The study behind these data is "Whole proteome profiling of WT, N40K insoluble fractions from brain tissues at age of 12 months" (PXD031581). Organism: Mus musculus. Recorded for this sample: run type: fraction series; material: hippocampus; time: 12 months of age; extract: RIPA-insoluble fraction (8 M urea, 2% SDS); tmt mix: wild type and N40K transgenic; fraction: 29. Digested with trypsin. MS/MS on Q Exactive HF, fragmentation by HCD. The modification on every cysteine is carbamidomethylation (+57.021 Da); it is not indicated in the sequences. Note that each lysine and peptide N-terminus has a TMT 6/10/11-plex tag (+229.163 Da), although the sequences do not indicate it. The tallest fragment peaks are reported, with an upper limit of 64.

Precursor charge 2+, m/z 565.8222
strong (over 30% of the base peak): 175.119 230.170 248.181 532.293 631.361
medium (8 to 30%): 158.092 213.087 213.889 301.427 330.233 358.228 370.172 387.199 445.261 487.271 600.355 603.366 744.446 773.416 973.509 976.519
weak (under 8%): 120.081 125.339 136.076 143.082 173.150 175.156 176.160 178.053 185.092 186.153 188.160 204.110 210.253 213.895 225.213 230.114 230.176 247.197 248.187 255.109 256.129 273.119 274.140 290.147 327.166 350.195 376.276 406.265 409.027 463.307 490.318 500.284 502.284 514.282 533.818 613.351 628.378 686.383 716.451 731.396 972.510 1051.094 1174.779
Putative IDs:
#1 QSSVIPDR, 0.99
Molecular formula: C45[13C]4H84N13[15N]O16; Calculated monoisotopic mass: 1129.6294 Da; Intensity explained: 61%; Bonds covered: 7 of 7; Protein match: Pyridoxine-5'-phosphate oxidase (Pnpo, Q91XF0); Position in protein: 174-181; Organism: Mus musculus; Order taken from the database: none
Annotation: 175.119 y1, 230.170 intact tag, 532.293 b3, 631.361 b4, 370.172 y3-NH3, 358.228 b1, 603.366 a4, 387.199 y3, 744.446 b5, 330.233 a1, 158.092 y1-NH3, 213.087 int(PD), 773.416 y7, 445.261 b2, 273.119 y2-NH3, 256.129 int(SSV-H2O), 514.282 b3-H2O, 613.351 b4-H2O, 686.383 y6, 716.451 a5, 274.140 int(SSV), 500.284 y4, 185.092 int(PD-CO), 290.147 y2